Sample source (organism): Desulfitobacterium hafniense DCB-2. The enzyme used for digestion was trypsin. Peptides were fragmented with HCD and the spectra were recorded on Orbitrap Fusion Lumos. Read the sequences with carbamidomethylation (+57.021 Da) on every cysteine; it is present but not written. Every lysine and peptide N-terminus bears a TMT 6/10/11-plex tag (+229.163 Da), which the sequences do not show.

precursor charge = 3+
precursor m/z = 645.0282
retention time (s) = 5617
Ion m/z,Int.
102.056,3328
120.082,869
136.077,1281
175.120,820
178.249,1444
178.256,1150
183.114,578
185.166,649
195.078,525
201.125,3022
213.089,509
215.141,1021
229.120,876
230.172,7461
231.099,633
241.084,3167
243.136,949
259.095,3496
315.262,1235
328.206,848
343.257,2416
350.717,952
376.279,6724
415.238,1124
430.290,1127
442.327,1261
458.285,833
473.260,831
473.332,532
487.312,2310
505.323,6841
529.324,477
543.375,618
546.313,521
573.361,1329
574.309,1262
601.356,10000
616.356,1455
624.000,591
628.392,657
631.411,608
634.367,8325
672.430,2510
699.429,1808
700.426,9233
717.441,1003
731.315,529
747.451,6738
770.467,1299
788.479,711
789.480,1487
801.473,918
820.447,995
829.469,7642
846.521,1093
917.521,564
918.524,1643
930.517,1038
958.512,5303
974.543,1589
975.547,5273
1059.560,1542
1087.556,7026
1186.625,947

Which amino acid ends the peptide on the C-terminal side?
Residue: lysine (K).

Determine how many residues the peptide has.
Peptide length = 13 residues.

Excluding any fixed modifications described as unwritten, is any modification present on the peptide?
No, there is none to report.

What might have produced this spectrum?
- LSGNVEEEVLEEK, 99%

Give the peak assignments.
immonium E (102.056); int VE-CO (201.125); int LE-CO (215.141); int VE (229.120); intact tag (230.172); int EE-CO (231.099); int EE-H2O (241.084); int LE (243.136); int EE (259.095); a1 (315.262); b1 (343.257); y1 (376.279); b2 (430.290); b3 (487.312); y2 (505.323); a4 (573.361); b4 (601.356); y3-H2O (616.356); y3 (634.367); a5 (672.430); b5 (700.426); y4 (747.451); a6 (801.473); b6 (829.469); y5 (846.521); a7 (930.517); b7 (958.512); a8 (1059.560); b8 (1087.556); b9 (1186.625)

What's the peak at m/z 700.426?
The identity of the m/z 700.426 peak is b5: the first 5 residues (LSGNV), charge 1+.

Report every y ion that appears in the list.
y1, y2, y3, y4 and y5.

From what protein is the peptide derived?
Thioredoxin domain protein (Dhaf_0241, B8G0P0), residues 89 to 101.